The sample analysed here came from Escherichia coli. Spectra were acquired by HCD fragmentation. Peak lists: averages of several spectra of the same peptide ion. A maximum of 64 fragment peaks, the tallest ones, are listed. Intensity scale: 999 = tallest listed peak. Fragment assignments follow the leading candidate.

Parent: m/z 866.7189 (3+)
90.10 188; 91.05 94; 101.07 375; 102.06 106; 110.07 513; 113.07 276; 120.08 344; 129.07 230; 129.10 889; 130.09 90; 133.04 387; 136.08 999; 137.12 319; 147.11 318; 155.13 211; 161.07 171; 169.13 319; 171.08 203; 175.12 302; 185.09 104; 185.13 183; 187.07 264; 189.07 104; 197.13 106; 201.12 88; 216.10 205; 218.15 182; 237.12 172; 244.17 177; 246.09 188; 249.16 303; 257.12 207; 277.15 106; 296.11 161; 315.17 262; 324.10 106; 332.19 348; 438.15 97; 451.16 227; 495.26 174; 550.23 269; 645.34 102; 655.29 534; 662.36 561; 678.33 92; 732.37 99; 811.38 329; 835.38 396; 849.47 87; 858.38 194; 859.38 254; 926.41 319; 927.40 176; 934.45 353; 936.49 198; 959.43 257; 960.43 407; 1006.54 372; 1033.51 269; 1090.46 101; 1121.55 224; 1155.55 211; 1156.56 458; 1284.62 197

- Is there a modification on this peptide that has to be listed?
  Yes. To report: carbamidomethylation on C13 and carbamidomethylation on C19.

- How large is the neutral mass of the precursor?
  The expression (m/z − 1.00728) × 3 evaluates to 2597.135 Da.

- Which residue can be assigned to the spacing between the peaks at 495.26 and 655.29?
  The gap comes to 160.03. The residue that fits is cysteine (C) with carbamidomethylation, residue mass 160.03.

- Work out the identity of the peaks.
  147.11 is y1 +K | 218.15 is y2 +A | 332.19 is y3 +N | 495.26 is y4 +Y | 655.29 is y5 +C(+57.02) | 811.38 is y7 +GV | 926.41 is y8 +D | 129.07 is b2 +AG | 257.12 is b3 +Q | 732.37 is b7 | 835.38 is b8 +C | 934.45 is b9 +V | 1033.51 is b10 +V | 129.10 is y1-H2O | 130.09 is y1-NH3 | 201.12 is y2-NH3 | 315.17 is y3-NH3 | 101.07 is a2 | 438.15 is int. C(+57.02)YN | 451.16 is int. PSYC | 550.23 is int. PSYCV | 133.04 is imm(C(cam)) | 136.08 is imm(Y) | 927.40 is y8 M+1

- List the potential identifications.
  AGQKPSYCVVTNC(+57.02)TYDGVC(+57.02)YNAK - 0.99

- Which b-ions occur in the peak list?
  b2, b3, b7, b8, b9 and b10.

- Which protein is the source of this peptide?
  Biodegradative arginine decarboxylase (adiA, P28629), residues 309 to 331.

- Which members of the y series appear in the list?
  y1, y2, y3, y4, y5, y7 and y8.

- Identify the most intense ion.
  m/z 136.08, ion imm(Y), the immonium ion of tyrosine.